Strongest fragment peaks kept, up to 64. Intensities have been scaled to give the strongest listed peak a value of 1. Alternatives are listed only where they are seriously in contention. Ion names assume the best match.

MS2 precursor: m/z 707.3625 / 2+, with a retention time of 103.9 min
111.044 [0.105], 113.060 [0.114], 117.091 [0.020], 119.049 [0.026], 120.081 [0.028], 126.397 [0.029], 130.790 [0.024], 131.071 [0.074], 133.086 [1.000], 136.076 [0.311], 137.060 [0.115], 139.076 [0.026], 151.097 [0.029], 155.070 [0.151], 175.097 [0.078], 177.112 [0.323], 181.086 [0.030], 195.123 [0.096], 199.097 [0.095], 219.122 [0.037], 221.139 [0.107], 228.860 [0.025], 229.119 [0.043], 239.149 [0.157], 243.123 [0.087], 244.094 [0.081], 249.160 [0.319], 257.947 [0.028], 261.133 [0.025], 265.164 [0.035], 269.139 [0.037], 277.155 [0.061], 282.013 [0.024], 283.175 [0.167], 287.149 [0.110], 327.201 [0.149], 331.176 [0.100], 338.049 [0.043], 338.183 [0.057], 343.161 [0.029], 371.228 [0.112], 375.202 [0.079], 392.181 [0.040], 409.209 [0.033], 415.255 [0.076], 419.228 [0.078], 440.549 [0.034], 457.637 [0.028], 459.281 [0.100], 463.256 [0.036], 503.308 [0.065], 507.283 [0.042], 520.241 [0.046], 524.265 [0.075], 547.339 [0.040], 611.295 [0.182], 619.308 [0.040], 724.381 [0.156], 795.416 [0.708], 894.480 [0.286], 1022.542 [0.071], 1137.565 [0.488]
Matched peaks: [(338.183, "y2"), (524.265, "y3"), (611.295, "y4"), (724.381, "y5"), (795.416, "y6"), (894.480, "y7"), (1022.542, "y8"), (1137.565, "y9"), (277.155, "b2"), (392.181, "b3"), (520.241, "b4"), (619.308, "b5"), (249.160, "a2"), (343.161, "internal DQV"), (371.228, "internal VALS"), (136.076, "imm. Y")]
Match: YLDQVALSWRY
How sure: almost certain
Runners-up: none found
Error: +1.1 ppm
Explained intensity: 41%
Bond coverage: 8 of 10
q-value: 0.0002
Species: Homo sapiens
Precursor neutral mass: 1412.710 Da
Order not shown by the fragments: Y1-L2, R10-Y11

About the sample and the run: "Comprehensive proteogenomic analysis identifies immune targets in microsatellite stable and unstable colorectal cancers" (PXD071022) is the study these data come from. The sample material stems from Homo sapiens. Peptides analyzed as is, no protease digest. Mass spectrometer: Orbitrap Ascend.